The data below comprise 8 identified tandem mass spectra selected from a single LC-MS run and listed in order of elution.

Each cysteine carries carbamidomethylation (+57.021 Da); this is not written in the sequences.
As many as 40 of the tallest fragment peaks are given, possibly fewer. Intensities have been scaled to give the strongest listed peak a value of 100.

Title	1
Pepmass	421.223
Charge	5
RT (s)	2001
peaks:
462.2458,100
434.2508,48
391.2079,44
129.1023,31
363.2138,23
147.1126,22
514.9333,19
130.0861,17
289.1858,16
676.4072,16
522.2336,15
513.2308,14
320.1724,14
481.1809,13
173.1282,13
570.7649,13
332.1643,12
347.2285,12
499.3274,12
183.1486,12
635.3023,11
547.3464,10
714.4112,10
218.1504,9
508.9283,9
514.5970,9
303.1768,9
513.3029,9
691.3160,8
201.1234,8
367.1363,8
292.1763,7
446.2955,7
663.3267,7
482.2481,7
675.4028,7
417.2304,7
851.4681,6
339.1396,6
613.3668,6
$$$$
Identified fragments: y1 +K (147.1126), y2 +A (218.1504), y3 +A (289.1858), y5 +PI (499.3274), y6 +N (613.3668), y7 +T (714.4112), y8 +H (851.4681), y15³⁺ (514.5970), b2 +RY (320.1724), b3 +A (391.2079), b4 +A (462.2458), y1-H2O (129.1023), y1-NH3 (130.0861), y2-NH3 (201.1234), y8-H2O²⁺ (417.2304), a2 (292.1763), a3 (363.2138), a4 (434.2508), int(DHN) (367.1363)
ID: RYAAVGGDHNPIHTNPIAAK
P(correct): 99%
Close rivals: none in contention
Backbone bonds with an ion: 11 of 19
Likely interfering peptide: AKLEAAGATVTVK, 3+, precursor 420.25. Ions: y3 (347.2285), y4 (446.2955), b5 (513.3029), y5 (547.3464), y7 (675.4028)

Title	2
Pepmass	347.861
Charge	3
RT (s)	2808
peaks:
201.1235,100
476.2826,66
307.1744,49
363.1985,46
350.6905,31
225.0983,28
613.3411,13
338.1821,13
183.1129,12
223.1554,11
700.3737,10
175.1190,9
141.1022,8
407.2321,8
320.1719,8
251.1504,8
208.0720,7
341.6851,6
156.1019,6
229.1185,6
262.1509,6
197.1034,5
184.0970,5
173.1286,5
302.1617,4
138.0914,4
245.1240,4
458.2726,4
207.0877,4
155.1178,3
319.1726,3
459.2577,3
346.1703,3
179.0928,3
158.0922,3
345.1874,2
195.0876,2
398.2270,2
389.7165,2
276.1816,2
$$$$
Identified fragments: y1 +R (175.1190), y2 +S (262.1509), y3 +T (363.1985), y4 +I (476.2826), y5 +H (613.3411), y5²⁺ (307.1744), y6 +S (700.3737), y6²⁺ (350.6905), y7²⁺ +L (407.2321), b2 +DL (229.1185), y1-NH3 (158.0922), y2-NH3 (245.1240), y3-H2O (345.1874), y3-NH3 (346.1703), y4-H2O (458.2726), y4-NH3 (459.2577), y6-H2O²⁺ (341.6851), y7-H2O²⁺ (398.2270), a2 (201.1235), int(SH-CO) (197.1034), int(SH-H2O) (207.0877), int(HI-CO) (223.1554), int(SH) (225.0983), int(HI) (251.1504), int(LSH-H2O) (320.1719), int(LSH) (338.1821)
ID: DLLSHITSR
P(correct): 99%
Close rivals: none in contention
Backbone bonds with an ion: 7 of 8

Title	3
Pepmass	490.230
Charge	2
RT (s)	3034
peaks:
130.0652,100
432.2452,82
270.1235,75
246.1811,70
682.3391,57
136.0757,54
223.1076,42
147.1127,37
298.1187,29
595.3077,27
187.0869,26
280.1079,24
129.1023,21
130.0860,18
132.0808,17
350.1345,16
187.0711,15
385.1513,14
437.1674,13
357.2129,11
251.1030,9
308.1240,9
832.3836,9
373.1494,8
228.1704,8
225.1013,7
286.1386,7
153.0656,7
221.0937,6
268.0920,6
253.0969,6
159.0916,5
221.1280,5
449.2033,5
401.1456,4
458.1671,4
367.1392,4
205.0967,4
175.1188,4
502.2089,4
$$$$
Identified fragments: y1 +K (147.1127), y2 +V (246.1811), y4 +GE (432.2452), y5 +Y (595.3077), y6 +S (682.3391), b2 +(pyro)-QW (298.1187), b3 +S (385.1513), y1-H2O (129.1023), y1-NH3 (130.0860), y2-H2O (228.1704), y3-H2O (357.2129), b2-H2O (280.1079), b3-H2O (367.1392), a2 (270.1235), int(GE) (187.0711), int(YG) (221.0937), int(SY-CO) (223.1076), int(SY) (251.1030), int(GEV) (286.1386), int(SYG) (308.1240), int(YGE) (350.1345), int(SYGE) (437.1674), int(YGEV) (449.2033), immonium Y (136.0757), immonium W (159.0916)
ID: (pyro)-QWSYGEVK
P(correct): 99%
Close rivals: none in contention
Backbone bonds with an ion: 5 of 7

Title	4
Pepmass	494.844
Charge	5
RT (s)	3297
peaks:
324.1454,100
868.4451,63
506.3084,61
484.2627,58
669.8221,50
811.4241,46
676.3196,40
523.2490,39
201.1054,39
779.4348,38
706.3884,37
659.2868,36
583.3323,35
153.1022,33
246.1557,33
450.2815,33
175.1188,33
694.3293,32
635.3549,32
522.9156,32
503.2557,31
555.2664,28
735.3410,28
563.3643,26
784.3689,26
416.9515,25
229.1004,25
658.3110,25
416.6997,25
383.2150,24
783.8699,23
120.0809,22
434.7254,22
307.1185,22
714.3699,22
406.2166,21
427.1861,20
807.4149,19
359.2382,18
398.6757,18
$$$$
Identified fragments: y1 +R (175.1188), y2 +A (246.1557), y3 +H (383.2150), y4 +T (484.2627), y5 +V (583.3323), y6 +M (714.3699), y7 +P (811.4241), y7²⁺ (406.2166), y8 +G (868.4451), y8²⁺ (434.7254), y9²⁺ +H (503.2557), y12²⁺ +AFD (669.8221), y13²⁺ +M (735.3410), y14²⁺ +P (783.8699), y14³⁺ (522.9156), y15³⁺ +P (555.2664), b2 +WH (324.1454), b6 (694.3293), b7 +L (807.4149), b6-H2O (676.3196), int(PM-CO) (201.1054), int(PM) (229.1004), int(PPMAFD) (659.2868), immonium F (120.0809), y14³⁺ 13C (523.2490), y14²⁺ 13C (784.3689)
ID: WHPVSSLPPMAFDHGPMVTHAR
P(correct): 99%
Close rivals: none in contention
Backbone bonds with an ion: 15 of 21

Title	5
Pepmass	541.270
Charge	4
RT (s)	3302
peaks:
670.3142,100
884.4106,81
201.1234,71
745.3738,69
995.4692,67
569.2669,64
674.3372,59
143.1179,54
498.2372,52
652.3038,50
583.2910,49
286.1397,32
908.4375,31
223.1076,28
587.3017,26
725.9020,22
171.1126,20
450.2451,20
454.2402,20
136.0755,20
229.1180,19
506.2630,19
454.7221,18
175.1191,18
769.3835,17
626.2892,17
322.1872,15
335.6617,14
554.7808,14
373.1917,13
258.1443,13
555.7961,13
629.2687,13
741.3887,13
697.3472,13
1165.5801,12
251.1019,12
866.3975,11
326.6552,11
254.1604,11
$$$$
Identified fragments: y1 +R (175.1191), y2 +F (322.1872), y3 +Q (450.2451), y4 +H (587.3017), y5 +S (674.3372), y6 +A (745.3738), y6²⁺ (373.1917), y7 +Y (908.4375), y7²⁺ (454.7221), y8 +S (995.4692), y8²⁺ (498.2372), y9²⁺ +I (554.7808), y10 +G (1165.5801), y10²⁺ (583.2910), y12²⁺ +DI (697.3472), b2 +RP (254.1604), b4 +AE (454.2402), b5 +D (569.2669), b6 +T (670.3142), b6²⁺ (335.6617), b7 +V (769.3835), b8 +D (884.4106), b6-H2O (652.3038), b6-H2O²⁺ (326.6552), b8-H2O (866.3975), a7 (741.3887), int(IG-CO) (143.1179), int(IG) (171.1126), int(TV) (201.1234), int(SY-CO) (223.1076), int(DI) (229.1180), int(SY) (251.1019), int(GIS) (258.1443), int(DIG) (286.1397), immonium Y (136.0755)
ID: RPAEDTVDIGISYASHQFR
P(correct): 99%
Close rivals: none in contention
Backbone bonds with an ion: 16 of 18

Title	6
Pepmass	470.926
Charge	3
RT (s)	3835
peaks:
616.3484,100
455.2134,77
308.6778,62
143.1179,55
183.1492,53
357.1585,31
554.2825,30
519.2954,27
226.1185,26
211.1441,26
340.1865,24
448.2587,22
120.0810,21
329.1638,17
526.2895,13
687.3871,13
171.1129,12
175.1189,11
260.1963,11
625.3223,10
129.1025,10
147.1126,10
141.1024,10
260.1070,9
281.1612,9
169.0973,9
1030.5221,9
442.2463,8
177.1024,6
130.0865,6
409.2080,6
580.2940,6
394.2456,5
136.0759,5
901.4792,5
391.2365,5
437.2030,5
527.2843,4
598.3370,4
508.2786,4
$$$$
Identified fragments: y1 +K (147.1126), y2 +L (260.1963), y3 +M (391.2365), y4 +G (448.2587), y5 +A (519.2954), y6 +P (616.3484), y6²⁺ (308.6778), y7 +A (687.3871), y9 +DV (901.4792), y10 +E (1030.5221), b2 +GL (171.1129), b6 (625.3223), y1-H2O (129.1025), y1-NH3 (130.0865), a2 (143.1179), int(AP-CO) (141.1024), int(AP) (169.0973), int(LP-CO) (183.1492), int(LP) (211.1441), int(PAG) (226.1185), int(AGM) (260.1070), int(PIE) (340.1865), int(PAGM) (357.1585), int(PIED) (455.2134), int(PIEDV) (554.2825)
ID: GLPIEDVAPAGMLK
P(correct): 99%
Close rivals: none in contention
Backbone bonds with an ion: 11 of 13

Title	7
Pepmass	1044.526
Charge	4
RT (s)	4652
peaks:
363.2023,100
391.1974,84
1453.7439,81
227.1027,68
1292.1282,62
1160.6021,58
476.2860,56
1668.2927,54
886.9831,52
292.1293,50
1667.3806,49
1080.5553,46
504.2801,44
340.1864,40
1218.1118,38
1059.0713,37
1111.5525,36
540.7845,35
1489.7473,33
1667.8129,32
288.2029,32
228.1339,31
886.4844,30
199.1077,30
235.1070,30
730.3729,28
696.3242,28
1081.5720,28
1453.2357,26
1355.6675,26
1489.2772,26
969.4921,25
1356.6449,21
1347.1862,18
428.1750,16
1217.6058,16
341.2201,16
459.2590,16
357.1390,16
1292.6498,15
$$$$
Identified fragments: y2 +LR (288.2029), y10 (1080.5553), y10²⁺ (540.7845), y16²⁺ (886.4844), y19²⁺ +MTL (1059.0713), y22²⁺ +DSD (1217.6058), y26²⁺ (1453.2357), y31³⁺ (1111.5525), b2 +YA (235.1070), b3 +G (292.1293), b4 +V (391.1974), b5 +I (504.2801), b7 +PE (730.3729), a4 (363.2023), a5 (476.2860), int(AGV) (228.1339), int(IPE) (340.1864), int(AGVI) (341.2201), int(PSGD) (357.1390), int(PSGDA) (428.1750), y16²⁺ 13C (886.9831), y10 13C (1081.5720), y22²⁺ 13C (1218.1118), y26²⁺ 13C (1453.7439)
ID: YAGVIPELPSGDAPVQFDSDMTLPVREPIPGMGHAIELR
P(correct): 90%
Close rivals: none in contention
Backbone bonds with an ion: 12 of 38

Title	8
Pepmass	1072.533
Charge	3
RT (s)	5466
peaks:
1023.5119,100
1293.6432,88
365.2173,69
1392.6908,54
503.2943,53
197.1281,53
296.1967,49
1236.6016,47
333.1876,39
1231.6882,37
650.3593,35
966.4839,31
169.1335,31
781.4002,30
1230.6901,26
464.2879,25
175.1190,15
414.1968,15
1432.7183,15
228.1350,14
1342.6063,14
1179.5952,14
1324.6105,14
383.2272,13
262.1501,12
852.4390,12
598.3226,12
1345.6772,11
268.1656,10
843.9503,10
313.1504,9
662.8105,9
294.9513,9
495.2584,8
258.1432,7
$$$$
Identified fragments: y1 +R (175.1190), y2 +S (262.1501), y3 +A (333.1876), y5 +GL (503.2943), y6 +F (650.3593), y7 +M (781.4002), y8 +A (852.4390), y9 +N (966.4839), y10 +G (1023.5119), y12 +GV (1179.5952), y13 +G (1236.6016), y14 +G (1293.6432), y15 +V (1392.6908), b13 (1342.6063), b13-H2O (1324.6105), int(PV-CO) (169.1335), int(PV) (197.1281), int(APV) (268.1656), int(PVV) (296.1967), int(PVVS) (383.2272)
ID: YSETM(ox)SVGSTVLAPVVSVVGGGVGNAMFGLASR
P(correct): 90%
Close rivals: none in contention
Backbone bonds with an ion: 14 of 32

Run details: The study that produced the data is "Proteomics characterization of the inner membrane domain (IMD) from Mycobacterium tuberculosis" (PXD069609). Taxon: Mycobacterium tuberculosis TBR27. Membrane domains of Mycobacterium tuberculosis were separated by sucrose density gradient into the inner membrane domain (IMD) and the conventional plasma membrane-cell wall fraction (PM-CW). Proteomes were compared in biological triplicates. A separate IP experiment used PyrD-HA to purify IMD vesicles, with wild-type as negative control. Conditions of this sample: material: inner membrane domain fraction; medium: Middlebrook 7H9 with OADC. The proteins underwent trypsin digestion. Acquired on Q Exactive.